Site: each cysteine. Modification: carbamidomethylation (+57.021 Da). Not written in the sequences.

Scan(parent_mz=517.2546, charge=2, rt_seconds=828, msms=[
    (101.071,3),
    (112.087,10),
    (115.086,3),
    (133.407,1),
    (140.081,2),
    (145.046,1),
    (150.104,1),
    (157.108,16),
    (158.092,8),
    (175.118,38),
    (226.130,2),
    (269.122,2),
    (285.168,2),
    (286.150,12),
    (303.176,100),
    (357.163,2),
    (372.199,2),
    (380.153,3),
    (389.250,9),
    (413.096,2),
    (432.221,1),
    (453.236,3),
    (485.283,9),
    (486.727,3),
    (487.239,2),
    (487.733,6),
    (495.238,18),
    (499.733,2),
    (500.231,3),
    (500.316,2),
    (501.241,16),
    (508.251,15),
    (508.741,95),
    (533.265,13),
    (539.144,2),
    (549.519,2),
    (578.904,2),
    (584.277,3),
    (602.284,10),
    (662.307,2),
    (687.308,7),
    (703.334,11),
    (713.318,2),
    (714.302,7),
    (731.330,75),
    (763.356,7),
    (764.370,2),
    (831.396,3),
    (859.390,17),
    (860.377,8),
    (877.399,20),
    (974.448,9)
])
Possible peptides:
#1 RNTETEQR: firm
Elemental formula: C39H68N16O17; Precursor mass error: -0.2 ppm; Cleavages seen: 7 of 7; Residues whose order the peaks leave open: none
Fragment ions: y2 (303.176) | p-NH3^2+ (508.741) | b6 (731.330) | y1 (175.118) | y7 (877.399) | b7 (859.390) | y1-H2O (157.108) | b4 (501.241) | p-H2O^2+ (508.251) | y4 (533.265) | y2-NH3 (286.150) | a6 (703.334) | imm R-NH3 (112.087) | b5 (602.284) | y1-NH3 (158.092) | y7-NH3 (860.377) | y6 (763.356) | b6-NH3 (714.302) | imm Q (101.071) | a7 (831.396) | b5-H2O (584.277) | b3 (372.199) | y2-H2O (285.168) | y5 (662.307) | b6-H2O^2+ (357.163) | b6-H2O (713.318) | y3 (432.221)

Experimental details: Species: Homo sapiens. The sample: material: primary fallopian tube epithelial cells. Cleavage enzyme: trypsin. Fragmentation technique: HCD.